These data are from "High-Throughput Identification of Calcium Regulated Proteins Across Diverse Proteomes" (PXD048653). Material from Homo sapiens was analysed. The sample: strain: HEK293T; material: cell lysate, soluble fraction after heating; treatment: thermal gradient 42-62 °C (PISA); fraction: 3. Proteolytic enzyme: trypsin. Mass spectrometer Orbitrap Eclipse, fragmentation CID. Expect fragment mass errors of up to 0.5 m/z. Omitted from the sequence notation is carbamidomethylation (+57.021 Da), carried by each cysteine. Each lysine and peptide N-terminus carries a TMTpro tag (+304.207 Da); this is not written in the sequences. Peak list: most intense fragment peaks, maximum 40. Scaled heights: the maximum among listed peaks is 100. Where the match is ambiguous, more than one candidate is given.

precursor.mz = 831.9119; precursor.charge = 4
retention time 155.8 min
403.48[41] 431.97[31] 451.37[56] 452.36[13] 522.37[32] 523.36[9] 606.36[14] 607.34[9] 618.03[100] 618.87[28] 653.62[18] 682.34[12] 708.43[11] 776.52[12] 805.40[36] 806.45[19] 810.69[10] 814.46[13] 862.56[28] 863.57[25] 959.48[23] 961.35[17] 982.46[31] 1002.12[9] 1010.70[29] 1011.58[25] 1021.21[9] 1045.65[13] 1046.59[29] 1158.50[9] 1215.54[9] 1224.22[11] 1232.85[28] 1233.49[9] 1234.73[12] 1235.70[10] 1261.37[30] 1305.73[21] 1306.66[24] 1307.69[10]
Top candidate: MGIGLGSENAAGPCNWDEADIGPWAK
Conf.: probable, 90%
Also possible: n/a
Mods: only the fixed ones
Formula: C133[13C]14H224N34[15N]4O45S2
Theoretical neutral mass: 3323.6200 Da
Intensity explained: 59%
Protein match: Melanoma-associated antigen D2 (MAGED2, Q9UNF1)
Organism: Homo sapiens
Precursor neutral mass: 3323.618 Da
Assigned peaks: y1 451.37, y2 522.37, y3 708.43, y4 805.40, y4^2 403.48, y5 862.56, y5^2 431.97, y14^2 982.46, y15^2 1010.70, b3 606.36, b5 776.52, b10 1234.73, b10^2 618.03, b11 1305.73, b14^2 810.69, y1 iso1 452.36, y2 iso1 523.36, y4 iso1 806.45, b10 iso1 1235.70